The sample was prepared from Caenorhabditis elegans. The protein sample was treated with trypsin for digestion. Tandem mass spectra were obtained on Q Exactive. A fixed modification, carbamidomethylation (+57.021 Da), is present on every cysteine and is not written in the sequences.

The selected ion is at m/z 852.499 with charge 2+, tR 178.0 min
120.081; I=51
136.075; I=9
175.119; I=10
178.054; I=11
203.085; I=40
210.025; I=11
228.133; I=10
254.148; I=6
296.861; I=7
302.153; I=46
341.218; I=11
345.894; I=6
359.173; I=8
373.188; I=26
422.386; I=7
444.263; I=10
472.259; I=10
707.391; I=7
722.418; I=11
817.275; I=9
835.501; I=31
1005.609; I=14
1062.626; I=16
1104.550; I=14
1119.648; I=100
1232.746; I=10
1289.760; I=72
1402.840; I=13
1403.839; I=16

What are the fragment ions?
y(1) +R (175.119), y(6) (722.418), y(7) +L (835.501), y(9) +GL (1005.609), y(10) +G (1062.626), y(11) +G (1119.648), y(12) +L (1232.746), y(13) +G (1289.760), y(14) +L (1402.840), b(2) +MA (203.085), b(3) +V (302.153), b(5) +LG (472.259), a(5) (444.263), int GLG (228.133), int AVLG (341.218), immonium Y (136.075), y(14) isotope (1403.839)

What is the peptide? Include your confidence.
MAVLGLGGGLLTAYLVR, confident, 99%

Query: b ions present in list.
b2, b3 and b5.

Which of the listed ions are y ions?
y1, y6, y7, y9, y10, y11, y12, y13 and y14.

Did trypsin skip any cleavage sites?
It has none.

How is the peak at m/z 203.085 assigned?
The ion at m/z 203.085 is b(2), corresponding to the first 2 residues (MA), charge 1+.